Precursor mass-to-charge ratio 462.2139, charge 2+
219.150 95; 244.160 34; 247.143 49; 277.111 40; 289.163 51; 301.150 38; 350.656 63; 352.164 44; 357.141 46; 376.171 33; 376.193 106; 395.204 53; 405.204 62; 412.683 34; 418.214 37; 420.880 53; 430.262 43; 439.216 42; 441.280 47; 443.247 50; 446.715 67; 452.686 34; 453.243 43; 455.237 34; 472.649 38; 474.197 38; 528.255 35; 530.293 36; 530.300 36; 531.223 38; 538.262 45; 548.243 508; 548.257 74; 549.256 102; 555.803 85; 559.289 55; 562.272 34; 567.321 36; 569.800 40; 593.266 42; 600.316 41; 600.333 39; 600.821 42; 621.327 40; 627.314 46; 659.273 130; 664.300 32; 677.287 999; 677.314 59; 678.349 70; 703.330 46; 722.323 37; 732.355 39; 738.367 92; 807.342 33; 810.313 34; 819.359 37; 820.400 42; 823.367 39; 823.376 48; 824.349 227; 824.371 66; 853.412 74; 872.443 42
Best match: VFEGDSNR
Certainty: secure
Could also be: none
Mods: none
Molecular formula: C38H58N12O15
Precursor error: -1.3 ppm
Bonds covered: 5 of 7
Protein: Uncharacterized protein (NEF87_000414, A0ABY6HNR3)
Protein positions: 33-40
Species: Candidatus Lokiarchaeum
Order not fixed by the main ion series: G4-D5, N7-R8
What each peak is:
219.150 95 <a2+>; 244.160 34 <unassigned>; 247.143 49 <b2+>; 277.111 40 <unassigned>; 289.163 51 <y2+>; 301.150 38 <unassigned>; 350.656 63 <unassigned>; 352.164 44 <unassigned>; 357.141 46 <unassigned>; 376.171 33 <unassigned>; 376.193 106 <b3+>; 395.204 53 <unassigned>; 405.204 62 <unassigned>; 412.683 34 <y7++>; 418.214 37 <unassigned>; 420.880 53 <unassigned>; 430.262 43 <unassigned>; 439.216 42 <unassigned>; 441.280 47 <unassigned>; 443.247 50 <unassigned>; 446.715 67 <unassigned>; 452.686 34 <unassigned>; 453.243 43 <unassigned>; 455.237 34 <unassigned>; 472.649 38 <unassigned>; 474.197 38 <y4-NH3+>; 528.255 35 <unassigned>; 530.293 36 <unassigned>; 530.300 36 <unassigned>; 531.223 38 <y5-NH3+>; 538.262 45 <unassigned>; 548.243 508 <b5+>; 548.257 74 <unassigned>; 549.256 102 <unassigned>; 555.803 85 <unassigned>; 559.289 55 <unassigned>; 562.272 34 <unassigned>; 567.321 36 <unassigned>; 569.800 40 <unassigned>; 593.266 42 <unassigned>; 600.316 41 <unassigned>; 600.333 39 <unassigned>; 600.821 42 <unassigned>; 621.327 40 <unassigned>; 627.314 46 <unassigned>; 659.273 130 <y6-H2O+>; 664.300 32 <unassigned>; 677.287 999 <y6+>; 677.314 59 <unassigned>; 678.349 70 <unassigned>; 703.330 46 <unassigned>; 722.323 37 <unassigned>; 732.355 39 <unassigned>; 738.367 92 <unassigned>; 807.342 33 <y7-NH3+>; 810.313 34 <unassigned>; 819.359 37 <unassigned>; 820.400 42 <unassigned>; 823.367 39 <unassigned>; 823.376 48 <unassigned>; 824.349 227 <y7+>; 824.371 66 <unassigned>; 853.412 74 <unassigned>; 872.443 42 <unassigned>

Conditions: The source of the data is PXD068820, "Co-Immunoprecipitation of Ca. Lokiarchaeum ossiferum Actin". Organism of origin: Candidatus Lokiarchaeum ossiferum. Conditions of this sample: material: formaldehyde-crosslinked cell lysate; treatment: anti-Lokiactin antibody pull-down; extract: immunoprecipitation, on-bead digest. For digestion, trypsin was used. Source instrument: timsTOF HT.